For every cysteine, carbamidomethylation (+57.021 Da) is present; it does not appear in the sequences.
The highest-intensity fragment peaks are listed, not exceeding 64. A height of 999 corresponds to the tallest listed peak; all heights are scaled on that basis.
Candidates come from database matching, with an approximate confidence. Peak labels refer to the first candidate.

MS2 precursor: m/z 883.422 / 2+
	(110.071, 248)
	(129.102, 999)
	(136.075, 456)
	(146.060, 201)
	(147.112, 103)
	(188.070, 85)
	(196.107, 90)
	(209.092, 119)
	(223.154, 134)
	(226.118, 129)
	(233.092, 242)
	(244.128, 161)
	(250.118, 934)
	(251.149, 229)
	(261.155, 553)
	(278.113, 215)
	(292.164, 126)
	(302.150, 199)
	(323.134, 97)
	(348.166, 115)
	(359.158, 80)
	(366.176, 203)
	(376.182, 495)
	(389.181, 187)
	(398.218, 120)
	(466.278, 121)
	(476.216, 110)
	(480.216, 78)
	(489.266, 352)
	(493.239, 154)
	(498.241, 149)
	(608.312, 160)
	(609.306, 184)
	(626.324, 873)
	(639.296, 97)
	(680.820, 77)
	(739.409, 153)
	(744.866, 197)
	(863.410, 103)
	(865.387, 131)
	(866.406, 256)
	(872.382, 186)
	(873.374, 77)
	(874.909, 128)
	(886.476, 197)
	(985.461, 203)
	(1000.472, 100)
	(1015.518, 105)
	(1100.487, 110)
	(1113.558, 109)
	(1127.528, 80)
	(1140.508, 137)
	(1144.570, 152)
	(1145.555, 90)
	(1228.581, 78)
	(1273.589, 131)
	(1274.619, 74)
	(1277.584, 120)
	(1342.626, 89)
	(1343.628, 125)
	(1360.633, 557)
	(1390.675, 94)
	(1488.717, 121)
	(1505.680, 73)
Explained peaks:
147.112	y1 +K
261.155	y2 +N
376.182	y3 +N(deam)
489.266	y4 +I
626.324	y5 +H
739.409	y6 +I
886.476	y7 +F
1015.518	y8 +E
1144.570	y9 +E
1273.589	y10 +E
1360.633	y11 +S
680.820	y11 2+
1488.717	y12 +K
744.866	y12 2+
278.113	b2 +NY
493.239	b4 +KS
1140.508	b9
1277.584	b10 +H
639.296	b10 2+
1390.675	b11 +I
1505.680	b12 +N(deam)
129.102	y1-H2O
244.128	y2-NH3
359.158	y3-NH3
609.306	y5-NH3
1127.528	y9-NH3
1342.626	y11-H2O
389.181	b3-NH3
476.216	b4-NH3
250.118	a2
874.909	parent-NH3 2+
223.154	int. IH-CO
251.149	int. IH
292.164	int. YK
366.176	int. HIN(deam)
398.218	int. FIH
480.216	int. HIN(deam)N
110.071	imm(H)
136.075	imm(Y)
1343.628	y11-H2O 13C
ID: NYKSEEEFIHIN(deam)NK, near certain
Modified residues: deamidation on N12
Calculated mass: 1764.8319 Da
Bond coverage: 12 of 13
Protein: Lysine--tRNA ligase (KARS1, Q15046)
Protein's organism: Homo sapiens

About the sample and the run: Material from Homo sapiens was analysed. The proteins had been digested by trypsin. The fragmentation method was HCD.